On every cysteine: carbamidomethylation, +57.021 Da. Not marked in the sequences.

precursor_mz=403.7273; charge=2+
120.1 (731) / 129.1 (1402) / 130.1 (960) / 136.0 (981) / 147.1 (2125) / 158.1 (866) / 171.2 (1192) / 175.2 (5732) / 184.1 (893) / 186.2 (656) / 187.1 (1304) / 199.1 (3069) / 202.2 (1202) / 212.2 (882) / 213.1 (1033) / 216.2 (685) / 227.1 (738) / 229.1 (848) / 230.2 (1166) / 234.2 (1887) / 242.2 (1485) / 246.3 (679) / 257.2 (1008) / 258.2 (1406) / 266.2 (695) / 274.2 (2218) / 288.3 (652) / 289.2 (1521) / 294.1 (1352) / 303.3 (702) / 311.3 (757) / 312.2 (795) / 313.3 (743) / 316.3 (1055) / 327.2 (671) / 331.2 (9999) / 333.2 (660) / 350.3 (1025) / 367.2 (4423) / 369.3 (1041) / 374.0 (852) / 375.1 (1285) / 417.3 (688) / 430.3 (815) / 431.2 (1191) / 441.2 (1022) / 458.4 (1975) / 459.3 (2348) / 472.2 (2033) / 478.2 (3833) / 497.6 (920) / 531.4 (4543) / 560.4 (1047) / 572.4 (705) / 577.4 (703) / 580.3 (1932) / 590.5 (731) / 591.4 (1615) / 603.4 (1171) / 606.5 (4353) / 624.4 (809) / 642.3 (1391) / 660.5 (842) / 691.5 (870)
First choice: QTVFPSK, confident, 99%
PTMs: none; Calculated mass: 805.4334 Da; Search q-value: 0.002; Measured neutral mass: 805.440 Da
Identified fragments:
120.1 → Imm-F
129.1 → y1-H2O
147.1 → y1
202.2 → a2
212.2 → b2-H2O
213.1 → b2-NH3
216.2 → y2-H2O
230.2 → b2
234.2 → y2
289.2 → y5²⁺
311.3 → b3-H2O
312.2 → b3-NH3
331.2 → y3
459.3 → b4-NH3
478.2 → y4
577.4 → y5
642.3 → b6-H2O
660.5 → b6 or y6-H2O

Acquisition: Sample species: Leishmania donovani. Recorded for this sample: strain: HU3; material: promastigote cells; time: mid-logarithmic growth phase; medium: RPMI with 10% fetal bovine serum and hemin. The protein sample was treated with trypsin for digestion. Tandem mass spectra were obtained on LTQ Orbitrap Velos. Fragment m/z values are accurate only to about 0.5.